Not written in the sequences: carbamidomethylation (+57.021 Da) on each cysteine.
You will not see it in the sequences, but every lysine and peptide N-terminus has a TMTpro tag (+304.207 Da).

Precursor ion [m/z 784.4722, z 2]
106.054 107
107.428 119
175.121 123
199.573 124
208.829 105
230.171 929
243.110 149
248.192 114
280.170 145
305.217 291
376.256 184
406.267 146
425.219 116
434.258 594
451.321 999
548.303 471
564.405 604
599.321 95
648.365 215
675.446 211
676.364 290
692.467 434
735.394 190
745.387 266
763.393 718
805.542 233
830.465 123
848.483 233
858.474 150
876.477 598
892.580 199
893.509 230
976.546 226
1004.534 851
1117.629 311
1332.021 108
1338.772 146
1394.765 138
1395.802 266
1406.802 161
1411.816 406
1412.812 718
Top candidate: ENQSLQIK
Confidence: almost certain
Not ruled out: nothing close
Error: +4.6 ppm; Matched intensity: 64%; Bond coverage: 7 of 7; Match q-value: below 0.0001; Organism: Mus musculus; Precursor neutral mass: 1566.930 Da; Order not shown by the fragments: none
Fragment matches: 243.110 internal-NQ, 305.217 tag ion, 406.267 a1, 434.258 b1, 451.321 y1, 548.303 b2, 564.405 y2, 648.365 a3, 676.364 b3, 692.467 y3, 735.394 a4, 745.387 b4-H2O, 763.393 b4, 805.542 y4, 848.483 a5, 858.474 b5-H2O, 876.477 b5, 892.580 y5, 976.546 a6, 1004.534 b6, 1117.629 b7

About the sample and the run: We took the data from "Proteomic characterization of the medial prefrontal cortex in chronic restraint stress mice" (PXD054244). Origin (species): Mus musculus. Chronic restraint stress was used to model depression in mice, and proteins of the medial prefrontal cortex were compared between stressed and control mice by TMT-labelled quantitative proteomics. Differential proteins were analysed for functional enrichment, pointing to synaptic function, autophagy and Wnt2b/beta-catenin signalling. Peptides were produced with trypsin as the protease. Mass spectrometer: Orbitrap Fusion Lumos.